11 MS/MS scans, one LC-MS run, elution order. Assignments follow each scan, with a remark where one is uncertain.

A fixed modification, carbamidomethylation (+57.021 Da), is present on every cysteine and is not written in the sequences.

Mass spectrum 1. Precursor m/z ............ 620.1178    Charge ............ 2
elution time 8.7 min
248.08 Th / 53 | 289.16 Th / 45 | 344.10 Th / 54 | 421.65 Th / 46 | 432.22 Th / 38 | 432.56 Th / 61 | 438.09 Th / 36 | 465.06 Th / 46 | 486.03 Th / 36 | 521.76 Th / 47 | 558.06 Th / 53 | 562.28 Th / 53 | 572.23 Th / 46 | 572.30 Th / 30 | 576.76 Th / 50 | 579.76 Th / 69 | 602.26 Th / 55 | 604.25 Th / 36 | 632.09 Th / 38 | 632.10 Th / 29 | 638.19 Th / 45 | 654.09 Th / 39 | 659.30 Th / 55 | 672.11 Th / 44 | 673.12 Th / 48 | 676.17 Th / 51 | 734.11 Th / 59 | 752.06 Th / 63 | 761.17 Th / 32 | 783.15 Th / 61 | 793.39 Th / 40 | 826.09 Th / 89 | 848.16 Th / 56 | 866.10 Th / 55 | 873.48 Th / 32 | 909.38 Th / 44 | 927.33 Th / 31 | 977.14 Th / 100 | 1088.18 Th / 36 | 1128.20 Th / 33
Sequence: unidentified

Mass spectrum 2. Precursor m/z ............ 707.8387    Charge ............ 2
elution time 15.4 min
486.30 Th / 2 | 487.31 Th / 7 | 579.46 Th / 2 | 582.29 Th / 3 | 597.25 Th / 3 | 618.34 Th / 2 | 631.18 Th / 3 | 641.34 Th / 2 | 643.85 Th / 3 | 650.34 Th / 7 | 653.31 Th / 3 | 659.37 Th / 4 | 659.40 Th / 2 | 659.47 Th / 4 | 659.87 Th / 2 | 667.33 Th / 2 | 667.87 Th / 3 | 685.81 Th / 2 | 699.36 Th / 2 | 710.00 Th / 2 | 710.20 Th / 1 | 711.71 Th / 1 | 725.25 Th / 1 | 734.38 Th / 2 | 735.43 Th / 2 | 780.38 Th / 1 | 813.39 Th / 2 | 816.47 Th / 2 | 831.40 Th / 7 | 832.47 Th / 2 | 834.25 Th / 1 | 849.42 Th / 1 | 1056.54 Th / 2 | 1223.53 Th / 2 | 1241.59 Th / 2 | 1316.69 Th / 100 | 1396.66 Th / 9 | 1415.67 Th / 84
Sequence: unassigned

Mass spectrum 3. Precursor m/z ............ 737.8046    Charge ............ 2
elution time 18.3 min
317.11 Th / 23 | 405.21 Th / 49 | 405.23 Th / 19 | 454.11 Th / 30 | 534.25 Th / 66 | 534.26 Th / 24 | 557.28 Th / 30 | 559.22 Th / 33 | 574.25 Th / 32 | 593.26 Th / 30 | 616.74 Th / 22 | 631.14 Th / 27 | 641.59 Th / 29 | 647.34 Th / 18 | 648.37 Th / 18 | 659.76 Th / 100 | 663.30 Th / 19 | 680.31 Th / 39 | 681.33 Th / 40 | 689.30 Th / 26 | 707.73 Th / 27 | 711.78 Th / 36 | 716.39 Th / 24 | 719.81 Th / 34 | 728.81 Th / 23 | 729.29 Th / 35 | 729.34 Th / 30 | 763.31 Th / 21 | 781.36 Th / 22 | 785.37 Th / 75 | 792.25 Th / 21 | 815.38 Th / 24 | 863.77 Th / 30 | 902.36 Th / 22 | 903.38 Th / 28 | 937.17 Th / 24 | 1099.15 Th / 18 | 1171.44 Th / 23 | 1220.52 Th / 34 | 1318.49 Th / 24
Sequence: GVSNDTS[Phospho]SLETER [50%]; alternatively GVSNDT[Phospho]SSLETER [25%]; alternatively GVSNDTSS[Phospho]LETER [20%]
Ion assignments, assuming the first: y3 at 405.21, y4 at 534.25, y5 at 647.34, y9(2+) at 559.22, y11 at 1318.49, y11(2+) at 659.76, b6 at 574.25, b11 at 1171.44, y11-H3PO4 at 1220.52, precursor-H2O(2+) at 728.81, precursor-NH3(2+) at 729.29, internal SND at 317.11

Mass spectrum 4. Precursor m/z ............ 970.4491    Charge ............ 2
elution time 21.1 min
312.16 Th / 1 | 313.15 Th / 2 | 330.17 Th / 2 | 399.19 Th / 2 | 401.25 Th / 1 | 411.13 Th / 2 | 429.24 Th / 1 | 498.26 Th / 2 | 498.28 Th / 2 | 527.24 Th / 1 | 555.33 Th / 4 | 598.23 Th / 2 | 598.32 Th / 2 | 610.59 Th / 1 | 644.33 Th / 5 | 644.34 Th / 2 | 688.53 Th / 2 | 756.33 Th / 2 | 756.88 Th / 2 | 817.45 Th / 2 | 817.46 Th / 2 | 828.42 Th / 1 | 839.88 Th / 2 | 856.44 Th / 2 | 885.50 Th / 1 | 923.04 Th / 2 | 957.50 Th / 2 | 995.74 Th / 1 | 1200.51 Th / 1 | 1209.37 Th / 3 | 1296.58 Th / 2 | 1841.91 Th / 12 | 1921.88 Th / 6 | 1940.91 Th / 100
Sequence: VETVSQPSES[Phospho]PKDTIDK [70%]; alternatively VETVSQPSESPKDT[Phospho]IDK [15%]; alternatively anything else [15%]
Ion assignments, assuming the first: y11 at 1296.58, y13(2+) at 756.33, b3 at 330.17, b4 at 429.24, b6 at 644.33, b8 at 828.42, b15(2+) at 839.88, y14-H3PO4(2+) at 756.88, b3-H2O at 312.16, b5-H2O at 498.26

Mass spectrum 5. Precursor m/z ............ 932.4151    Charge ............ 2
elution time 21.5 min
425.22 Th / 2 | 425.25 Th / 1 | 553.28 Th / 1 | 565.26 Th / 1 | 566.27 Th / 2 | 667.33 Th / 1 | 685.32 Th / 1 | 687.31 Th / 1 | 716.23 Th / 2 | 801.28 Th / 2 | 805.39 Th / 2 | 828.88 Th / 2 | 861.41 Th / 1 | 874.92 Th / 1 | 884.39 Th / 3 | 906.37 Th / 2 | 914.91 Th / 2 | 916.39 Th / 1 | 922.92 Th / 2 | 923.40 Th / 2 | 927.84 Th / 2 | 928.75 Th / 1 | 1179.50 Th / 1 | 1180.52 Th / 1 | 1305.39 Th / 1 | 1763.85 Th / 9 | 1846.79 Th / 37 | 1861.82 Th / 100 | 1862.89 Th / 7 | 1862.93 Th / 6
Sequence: QQIAEDPELTHSS[Phospho]SNK [15%]; alternatively QQIAEDPELTHS[Phospho]SSNK [15%]; alternatively QQIAEDPELTHSSS[Phospho]NK [15%]; alternatively QQIAEDPELT[Phospho]HSSSNK [10%]; alternatively anything else [45%]
Ion assignments, assuming the first: y10 at 1179.50, b6 at 685.32, precursor-H2O(2+) at 923.40

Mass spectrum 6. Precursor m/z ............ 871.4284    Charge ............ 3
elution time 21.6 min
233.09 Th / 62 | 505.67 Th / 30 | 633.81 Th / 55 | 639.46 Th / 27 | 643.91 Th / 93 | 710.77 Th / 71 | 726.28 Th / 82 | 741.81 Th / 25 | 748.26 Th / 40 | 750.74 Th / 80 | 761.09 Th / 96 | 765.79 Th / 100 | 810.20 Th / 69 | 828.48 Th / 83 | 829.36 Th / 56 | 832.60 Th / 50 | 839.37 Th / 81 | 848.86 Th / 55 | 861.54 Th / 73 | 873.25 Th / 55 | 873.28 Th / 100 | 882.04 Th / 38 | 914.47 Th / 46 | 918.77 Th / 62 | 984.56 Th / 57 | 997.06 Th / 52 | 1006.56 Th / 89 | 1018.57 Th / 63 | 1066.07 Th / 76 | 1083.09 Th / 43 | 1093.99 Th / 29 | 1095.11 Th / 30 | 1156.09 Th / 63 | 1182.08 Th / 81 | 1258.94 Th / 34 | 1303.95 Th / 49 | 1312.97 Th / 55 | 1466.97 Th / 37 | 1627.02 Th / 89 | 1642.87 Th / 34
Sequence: unknown

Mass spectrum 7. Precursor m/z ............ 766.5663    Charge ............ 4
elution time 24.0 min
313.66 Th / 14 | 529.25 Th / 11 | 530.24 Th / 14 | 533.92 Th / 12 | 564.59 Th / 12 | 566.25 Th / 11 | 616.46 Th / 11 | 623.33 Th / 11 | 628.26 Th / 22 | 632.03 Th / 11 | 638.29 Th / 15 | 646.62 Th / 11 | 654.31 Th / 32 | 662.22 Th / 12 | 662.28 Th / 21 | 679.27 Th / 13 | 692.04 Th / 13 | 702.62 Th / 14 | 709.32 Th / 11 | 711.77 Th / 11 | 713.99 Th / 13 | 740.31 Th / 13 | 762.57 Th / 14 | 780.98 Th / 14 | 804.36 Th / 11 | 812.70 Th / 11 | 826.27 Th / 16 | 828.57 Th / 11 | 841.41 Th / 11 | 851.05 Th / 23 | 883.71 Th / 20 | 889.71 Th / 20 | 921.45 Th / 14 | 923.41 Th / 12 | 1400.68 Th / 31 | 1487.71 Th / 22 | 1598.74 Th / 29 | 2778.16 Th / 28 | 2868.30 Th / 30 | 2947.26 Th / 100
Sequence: VAEPGAEATS[Phospho]S[Phospho]TGEESGSEHPPAVPMHNK [15%]; alternatively VAEPGAEAT[Phospho]SS[Phospho]TGEESGSEHPPAVPMHNK [10%]; alternatively VAEPGAEATS[Phospho]ST[Phospho]GEESGSEHPPAVPMHNK [10%]; alternatively VAEPGAEATSS[Phospho]T[Phospho]GEESGSEHPPAVPMHNK [10%]; alternatively anything else [55%]
Ion assignments, assuming the first: y4 at 529.25, y5(2+) at 313.66, y13 at 1400.68, y14 at 1487.71, b7 at 654.31, y15-H2O at 1598.74

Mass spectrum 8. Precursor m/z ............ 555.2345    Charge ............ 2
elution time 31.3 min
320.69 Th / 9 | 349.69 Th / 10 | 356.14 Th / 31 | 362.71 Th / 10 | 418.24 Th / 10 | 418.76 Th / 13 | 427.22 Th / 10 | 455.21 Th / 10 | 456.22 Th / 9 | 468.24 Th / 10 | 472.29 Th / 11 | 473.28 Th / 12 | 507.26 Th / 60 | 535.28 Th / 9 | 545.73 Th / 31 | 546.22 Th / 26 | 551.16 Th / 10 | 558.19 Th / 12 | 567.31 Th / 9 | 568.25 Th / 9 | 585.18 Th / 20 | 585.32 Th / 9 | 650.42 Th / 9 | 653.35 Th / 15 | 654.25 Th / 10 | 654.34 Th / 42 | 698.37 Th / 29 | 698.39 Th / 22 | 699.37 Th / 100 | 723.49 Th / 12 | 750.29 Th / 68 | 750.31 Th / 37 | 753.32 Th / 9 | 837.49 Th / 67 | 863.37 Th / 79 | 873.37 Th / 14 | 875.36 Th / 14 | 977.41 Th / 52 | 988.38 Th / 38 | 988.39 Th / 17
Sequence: no confident match

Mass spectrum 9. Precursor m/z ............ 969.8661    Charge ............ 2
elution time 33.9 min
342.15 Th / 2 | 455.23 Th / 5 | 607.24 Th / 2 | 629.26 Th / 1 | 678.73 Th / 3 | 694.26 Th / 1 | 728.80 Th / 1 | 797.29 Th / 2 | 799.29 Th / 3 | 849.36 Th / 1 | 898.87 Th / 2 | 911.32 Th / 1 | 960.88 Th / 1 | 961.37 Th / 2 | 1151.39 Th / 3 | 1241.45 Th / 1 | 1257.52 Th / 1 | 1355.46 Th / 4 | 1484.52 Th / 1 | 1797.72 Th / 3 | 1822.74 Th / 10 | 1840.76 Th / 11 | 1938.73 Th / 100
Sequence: unidentified

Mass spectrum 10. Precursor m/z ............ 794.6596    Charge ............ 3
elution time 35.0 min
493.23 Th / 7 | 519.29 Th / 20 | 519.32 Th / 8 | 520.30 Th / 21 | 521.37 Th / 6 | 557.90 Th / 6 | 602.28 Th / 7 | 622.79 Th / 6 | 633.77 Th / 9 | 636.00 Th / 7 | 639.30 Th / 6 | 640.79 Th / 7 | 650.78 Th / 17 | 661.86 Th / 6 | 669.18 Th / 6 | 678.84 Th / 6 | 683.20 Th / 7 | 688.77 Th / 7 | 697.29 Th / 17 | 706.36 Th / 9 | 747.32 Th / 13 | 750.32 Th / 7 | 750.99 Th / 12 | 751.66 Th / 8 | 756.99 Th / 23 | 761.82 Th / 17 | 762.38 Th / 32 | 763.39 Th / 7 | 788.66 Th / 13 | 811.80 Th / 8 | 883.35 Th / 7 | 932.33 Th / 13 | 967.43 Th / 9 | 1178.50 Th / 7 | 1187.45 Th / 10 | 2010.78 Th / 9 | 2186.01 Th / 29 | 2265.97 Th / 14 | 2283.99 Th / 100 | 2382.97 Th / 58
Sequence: QDKPMDTS[Phospho]VLS[Phospho]EEGGEPFQK [50%]; alternatively QDKPMDT[Phospho]SVLS[Phospho]EEGGEPFQK [35%]
Ion assignments, assuming the first: y4 at 519.29, y7 at 762.38, y10 at 1187.45, y11(2+) at 650.78, y17 at 2010.78, b6-H2O at 697.29, b13-H3PO4(2+) at 761.82, b16-H3PO4(2+) at 883.35, precursor-H2O(3+) at 788.66

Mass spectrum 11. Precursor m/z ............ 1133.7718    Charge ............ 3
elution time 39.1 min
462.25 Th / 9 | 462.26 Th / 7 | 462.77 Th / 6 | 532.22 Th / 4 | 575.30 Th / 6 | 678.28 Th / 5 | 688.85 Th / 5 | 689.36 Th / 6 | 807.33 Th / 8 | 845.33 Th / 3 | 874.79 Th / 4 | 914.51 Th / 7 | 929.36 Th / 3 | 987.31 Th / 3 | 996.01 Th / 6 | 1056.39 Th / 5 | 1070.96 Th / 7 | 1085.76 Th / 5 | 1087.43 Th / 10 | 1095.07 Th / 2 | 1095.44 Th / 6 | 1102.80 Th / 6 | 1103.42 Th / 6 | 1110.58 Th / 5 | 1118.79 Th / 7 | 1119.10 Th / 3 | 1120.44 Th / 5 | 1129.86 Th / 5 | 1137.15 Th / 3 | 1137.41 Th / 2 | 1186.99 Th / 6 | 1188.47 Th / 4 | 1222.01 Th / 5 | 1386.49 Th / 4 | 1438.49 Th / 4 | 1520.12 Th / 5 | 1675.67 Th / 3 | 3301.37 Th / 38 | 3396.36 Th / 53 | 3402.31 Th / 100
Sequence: unassigned

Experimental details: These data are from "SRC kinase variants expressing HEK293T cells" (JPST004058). Organism of origin: Homo sapiens. Recorded for this sample: strain: HEK293T; material: cell lysate; extract: TiO2 phosphopeptide enrichment. Digestion protease: trypsin.